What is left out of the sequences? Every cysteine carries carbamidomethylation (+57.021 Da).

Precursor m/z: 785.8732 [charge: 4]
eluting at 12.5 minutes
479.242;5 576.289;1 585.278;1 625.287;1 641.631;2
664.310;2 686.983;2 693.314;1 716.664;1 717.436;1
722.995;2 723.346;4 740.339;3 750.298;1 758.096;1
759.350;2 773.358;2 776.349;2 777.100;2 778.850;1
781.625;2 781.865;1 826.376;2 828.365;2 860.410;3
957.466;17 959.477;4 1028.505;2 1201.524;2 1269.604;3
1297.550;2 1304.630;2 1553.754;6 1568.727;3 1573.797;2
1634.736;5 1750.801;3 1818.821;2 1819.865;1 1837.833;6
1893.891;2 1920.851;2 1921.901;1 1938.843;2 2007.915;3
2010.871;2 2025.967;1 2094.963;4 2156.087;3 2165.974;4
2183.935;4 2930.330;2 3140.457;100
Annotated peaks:
  759.350 y7
  860.410 y8 +T
  957.466 y9 +P
  479.242 y9^2
  1028.505 y10 +A
  1201.524 y23^2
  2930.330 y28
  625.287 b11^2
  740.339 b13^2 +TE
  826.376 b15^2 +AT
  1750.801 b16 +V
  1837.833 b17 +S
  1634.736 b15-NH3
  1819.865 b17-H2O
  1920.851 b18-H2O
  1921.901 b18-NH3
  2007.915 b19-H2O
  2094.963 b20-H2O
  2165.974 b21-H2O
  781.625 p-NH3^4
  3140.457 p
Assignment: LPAVKDDEDHETEATVSTSSAPTSTHEASK (0.90)
Mods: none | Formula: C129H206N36O55 | Monoisotopic mass: 3139.4429 Da | Precursor error: +6.6 ppm | Share of listed intensity explained: 72% | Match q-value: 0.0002 | Measured neutral mass: 3139.464 Da | Residues the ladder does not order: L1-P2, A3-D7, E8-E11, T12-E13, A14-T15, T18-S20, S24-K30

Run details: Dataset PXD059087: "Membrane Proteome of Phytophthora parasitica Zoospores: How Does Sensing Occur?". Derived from Phytophthora nicotianae. Sample conditions: material: zoospore flagella membrane fraction; time: zoospore stage; medium: V8 liquid medium, then 2% water agar for 7 days, zoospores released in water; extract: membrane-enriched (Mem-PER), SDS-PAGE gel band in-gel tryptic digest. The digestion used trypsin. Spectrometer: timsTOF Pro.